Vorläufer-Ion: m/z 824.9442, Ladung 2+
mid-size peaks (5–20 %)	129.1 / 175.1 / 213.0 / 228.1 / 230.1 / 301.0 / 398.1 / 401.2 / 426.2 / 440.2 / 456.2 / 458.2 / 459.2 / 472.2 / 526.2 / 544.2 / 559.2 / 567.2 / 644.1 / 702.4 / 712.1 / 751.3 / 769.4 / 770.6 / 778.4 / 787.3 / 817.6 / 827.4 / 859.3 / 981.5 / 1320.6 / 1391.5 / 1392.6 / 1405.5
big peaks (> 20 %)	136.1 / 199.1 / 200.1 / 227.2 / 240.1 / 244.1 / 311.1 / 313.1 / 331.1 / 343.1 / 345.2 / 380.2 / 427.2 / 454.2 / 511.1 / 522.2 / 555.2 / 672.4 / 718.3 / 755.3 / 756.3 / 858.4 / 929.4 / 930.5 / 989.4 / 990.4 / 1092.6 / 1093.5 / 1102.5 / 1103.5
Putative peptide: ILNDTYAADLTLTPK
Estimated confidence: confident, 99%
Modifications: none
Elemental formula: C74H121N17O25
Calculated monoisotopic mass: 1647.8720 Da
Mass error: +1.1 ppm
Cleavages seen: 11 of 14
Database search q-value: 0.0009
Protein match: Uncharacterized protein (Tery_1548, Q115J6)
Organism: Trichodesmium erythraeum
Order not shown by the fragments: N3-D4, P14-K15
Labelled peaks:
| m/z | ion |
|---|---|
| 129.1 | y1-H2O+ |
| 136.1 | Imm-Y |
| 199.1 | a2+ |
| 227.2 | b2+ |
| 244.1 | y2+ |
| 313.1 | a3+ |
| 345.2 | y3+ |
| 440.2 | y4-H2O+ |
| 456.2 | b4+ |
| 458.2 | y4+ |
| 559.2 | y5+ |
| 672.4 | y6+ |
| 702.4 | b6-H2O+ |
| 712.1 | y13++ |
| 769.4 | y7-H2O+ |
| 787.3 | y7+ |
| 858.4 | y8+ |
| 859.3 | y8+ iso1 |
| 929.4 | y9+ |
| 930.5 | y9+ iso1 |
| 1092.6 | y10+ |
| 1093.5 | y10+ iso1 |

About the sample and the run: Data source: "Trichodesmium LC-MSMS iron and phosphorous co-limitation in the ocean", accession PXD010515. The sample derives from Trichodesmium erythraeum IMS101. Sample details: strain: IMS101. The sample was digested using trypsin. The peptides were measured on Orbitrap Fusion. Low-resolution MS/MS; allow 0.5 m/z on fragment masses.